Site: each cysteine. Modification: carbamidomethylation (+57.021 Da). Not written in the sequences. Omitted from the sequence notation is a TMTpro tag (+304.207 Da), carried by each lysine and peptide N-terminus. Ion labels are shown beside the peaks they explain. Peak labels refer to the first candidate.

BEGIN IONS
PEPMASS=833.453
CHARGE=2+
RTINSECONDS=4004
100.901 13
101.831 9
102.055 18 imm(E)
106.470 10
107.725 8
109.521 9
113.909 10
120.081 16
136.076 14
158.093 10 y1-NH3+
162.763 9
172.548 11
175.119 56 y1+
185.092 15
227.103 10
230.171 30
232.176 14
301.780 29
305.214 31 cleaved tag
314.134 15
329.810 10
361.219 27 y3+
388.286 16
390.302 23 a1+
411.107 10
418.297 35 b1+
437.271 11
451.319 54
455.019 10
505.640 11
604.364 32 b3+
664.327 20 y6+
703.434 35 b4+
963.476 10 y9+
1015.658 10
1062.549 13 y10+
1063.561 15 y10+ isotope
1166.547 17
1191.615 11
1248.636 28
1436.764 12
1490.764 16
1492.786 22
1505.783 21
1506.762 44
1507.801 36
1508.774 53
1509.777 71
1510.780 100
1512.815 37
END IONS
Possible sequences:
  LGEVLGESSESVR, 99%
Modifications: only the fixed ones; Elemental formula: C64[13C]7H121N17[15N]2O26; Calculated mass: 1664.8906 Da; Intensity explained: 28%; Bond coverage: 6 of 12; Observed mass: 1664.891 Da

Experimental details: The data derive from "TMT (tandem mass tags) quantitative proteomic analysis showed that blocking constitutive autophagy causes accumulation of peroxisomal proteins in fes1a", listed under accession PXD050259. Sample origin: Arabidopsis thaliana. The peptides come from proteins digested with trypsin. Tandem mass spectra were obtained on Q Exactive HF by means of HCD fragmentation.